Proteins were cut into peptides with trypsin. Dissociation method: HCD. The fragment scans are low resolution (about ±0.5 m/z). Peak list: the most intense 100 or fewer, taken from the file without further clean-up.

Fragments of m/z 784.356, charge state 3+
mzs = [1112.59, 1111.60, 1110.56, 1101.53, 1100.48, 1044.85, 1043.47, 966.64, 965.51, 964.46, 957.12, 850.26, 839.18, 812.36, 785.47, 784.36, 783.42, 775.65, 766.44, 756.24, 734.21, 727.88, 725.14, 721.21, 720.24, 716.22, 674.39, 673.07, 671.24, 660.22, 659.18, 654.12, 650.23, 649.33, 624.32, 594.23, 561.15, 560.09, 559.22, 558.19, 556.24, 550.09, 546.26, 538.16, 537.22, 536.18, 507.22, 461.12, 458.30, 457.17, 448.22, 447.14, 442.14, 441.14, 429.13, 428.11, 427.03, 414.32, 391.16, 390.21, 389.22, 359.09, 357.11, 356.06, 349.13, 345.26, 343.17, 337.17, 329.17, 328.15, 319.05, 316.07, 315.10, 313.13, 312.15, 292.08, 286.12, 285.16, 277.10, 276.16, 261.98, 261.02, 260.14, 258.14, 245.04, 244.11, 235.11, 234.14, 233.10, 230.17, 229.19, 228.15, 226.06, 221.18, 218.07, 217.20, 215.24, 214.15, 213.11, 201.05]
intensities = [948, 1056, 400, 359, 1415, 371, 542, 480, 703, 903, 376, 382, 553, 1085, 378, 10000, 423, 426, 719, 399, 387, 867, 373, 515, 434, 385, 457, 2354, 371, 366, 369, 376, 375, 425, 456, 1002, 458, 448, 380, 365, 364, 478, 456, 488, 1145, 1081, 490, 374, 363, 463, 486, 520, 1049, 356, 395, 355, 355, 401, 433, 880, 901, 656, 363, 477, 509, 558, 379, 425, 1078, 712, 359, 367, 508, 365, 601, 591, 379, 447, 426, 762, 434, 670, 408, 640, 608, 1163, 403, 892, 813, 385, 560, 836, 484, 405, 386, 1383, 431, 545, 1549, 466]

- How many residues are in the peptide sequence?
  The peptide has 23 residues.

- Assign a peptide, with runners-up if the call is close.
  #1 GC[+57.0215]TGAIVGYQPFGGFNMSGTDSK (very high, 99%)

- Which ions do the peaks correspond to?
  * 234.14 = y2
* 349.13 = y3
* 507.22 = y5
* 594.23 = y6
* 725.14 = y7
* 839.18 = y8
* 1043.47 = y10
* 1100.48 = y11
* 624.32 = y12²⁺
* 673.07 = y13²⁺
* 319.05 = b3
* 447.14 = b5
* 659.18 = b7
* 716.22 = b8
* 429.13 = b5-H2O
* 1101.53 = y11 isotope